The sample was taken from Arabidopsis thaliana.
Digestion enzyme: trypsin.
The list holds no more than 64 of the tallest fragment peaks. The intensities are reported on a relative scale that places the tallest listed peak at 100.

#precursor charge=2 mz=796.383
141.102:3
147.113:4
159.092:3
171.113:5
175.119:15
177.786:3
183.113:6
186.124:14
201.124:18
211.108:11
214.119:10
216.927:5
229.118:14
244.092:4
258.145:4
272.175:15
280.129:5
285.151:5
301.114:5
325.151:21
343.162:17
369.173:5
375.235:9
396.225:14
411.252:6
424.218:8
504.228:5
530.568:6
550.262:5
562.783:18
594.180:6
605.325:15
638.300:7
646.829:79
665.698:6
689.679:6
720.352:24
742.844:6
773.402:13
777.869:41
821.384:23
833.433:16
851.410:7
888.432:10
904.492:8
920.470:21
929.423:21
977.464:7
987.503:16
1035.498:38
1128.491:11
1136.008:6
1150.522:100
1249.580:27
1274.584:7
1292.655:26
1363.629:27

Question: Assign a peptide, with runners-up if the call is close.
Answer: EVNVDDSLDTESIR
Estimated confidence: good
Other possibilities: none in contention

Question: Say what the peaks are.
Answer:
y1	175.119
internal VN-CO	186.124
a2	201.124
b2-H2O	211.108
internal VN	214.119
b2	229.118
b3-H2O	325.151
b3	343.162
y3	375.235
b4-H2O	424.218
y5	605.325
y6	720.352
y7	833.433
y8	920.470
y9	1035.498
y10	1150.522
y11	1249.580
y12	1363.629